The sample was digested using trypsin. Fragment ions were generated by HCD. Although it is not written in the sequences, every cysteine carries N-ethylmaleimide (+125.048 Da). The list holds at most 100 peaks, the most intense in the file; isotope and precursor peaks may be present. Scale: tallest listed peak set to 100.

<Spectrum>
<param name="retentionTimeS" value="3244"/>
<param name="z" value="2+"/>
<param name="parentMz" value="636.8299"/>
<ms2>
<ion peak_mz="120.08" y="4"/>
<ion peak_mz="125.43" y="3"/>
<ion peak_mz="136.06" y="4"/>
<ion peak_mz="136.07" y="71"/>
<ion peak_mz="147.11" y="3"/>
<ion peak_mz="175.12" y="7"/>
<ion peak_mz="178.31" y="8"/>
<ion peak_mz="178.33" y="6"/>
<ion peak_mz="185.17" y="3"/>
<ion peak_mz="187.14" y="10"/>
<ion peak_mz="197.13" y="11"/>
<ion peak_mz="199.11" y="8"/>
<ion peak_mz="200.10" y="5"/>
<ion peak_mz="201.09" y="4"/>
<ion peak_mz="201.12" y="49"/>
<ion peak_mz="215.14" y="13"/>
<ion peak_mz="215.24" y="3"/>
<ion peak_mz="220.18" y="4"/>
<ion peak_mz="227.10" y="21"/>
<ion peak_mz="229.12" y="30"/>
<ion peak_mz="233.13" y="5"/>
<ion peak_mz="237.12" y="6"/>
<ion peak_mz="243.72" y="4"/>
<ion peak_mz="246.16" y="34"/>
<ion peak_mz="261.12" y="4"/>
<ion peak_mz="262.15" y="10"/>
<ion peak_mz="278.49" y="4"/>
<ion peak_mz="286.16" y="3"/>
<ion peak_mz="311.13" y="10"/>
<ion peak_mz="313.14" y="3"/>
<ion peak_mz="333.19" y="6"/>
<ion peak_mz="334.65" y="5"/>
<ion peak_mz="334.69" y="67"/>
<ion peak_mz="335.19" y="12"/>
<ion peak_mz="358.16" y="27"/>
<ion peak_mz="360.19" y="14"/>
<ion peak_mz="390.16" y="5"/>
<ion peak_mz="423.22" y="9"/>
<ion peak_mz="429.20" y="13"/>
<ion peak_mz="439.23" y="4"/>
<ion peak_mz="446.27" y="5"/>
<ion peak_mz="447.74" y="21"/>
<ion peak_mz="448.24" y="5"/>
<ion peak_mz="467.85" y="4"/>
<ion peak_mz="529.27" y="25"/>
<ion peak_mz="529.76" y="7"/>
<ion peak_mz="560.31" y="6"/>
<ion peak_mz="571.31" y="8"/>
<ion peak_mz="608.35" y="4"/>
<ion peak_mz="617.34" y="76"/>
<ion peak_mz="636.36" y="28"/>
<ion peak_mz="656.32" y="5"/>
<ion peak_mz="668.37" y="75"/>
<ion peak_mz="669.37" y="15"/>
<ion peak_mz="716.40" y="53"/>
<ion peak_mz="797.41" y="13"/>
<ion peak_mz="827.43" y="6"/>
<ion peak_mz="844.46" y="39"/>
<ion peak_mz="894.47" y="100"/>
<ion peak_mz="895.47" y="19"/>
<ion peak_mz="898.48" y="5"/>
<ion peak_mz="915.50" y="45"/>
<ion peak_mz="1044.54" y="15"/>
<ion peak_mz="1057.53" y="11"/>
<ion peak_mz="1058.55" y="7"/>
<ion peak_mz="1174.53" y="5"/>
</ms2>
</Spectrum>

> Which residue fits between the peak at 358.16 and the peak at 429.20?
The step is 71.04; alanine (A) has residue mass 71.04 and matches it.

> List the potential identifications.
DLEAQVGNLASR
P(correct): 99%
Not ruled out: nothing close

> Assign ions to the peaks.
175.12,y1
262.15,y2
333.19,y3
446.27,y4
560.31,y5
617.34,y6
716.40,y7
844.46,y8
915.50,y9
1044.54,y10
229.12,b2
358.16,b3
429.20,b4
656.32,b6
827.43,y8-17
898.48,y9-17
201.12,a2
Likely also present: LTYPEPPIDAR/2 at m/z 636.33, with b2 215.14, y2 246.16, y6 668.37, y7 797.41, y8 894.47, y9 1057.53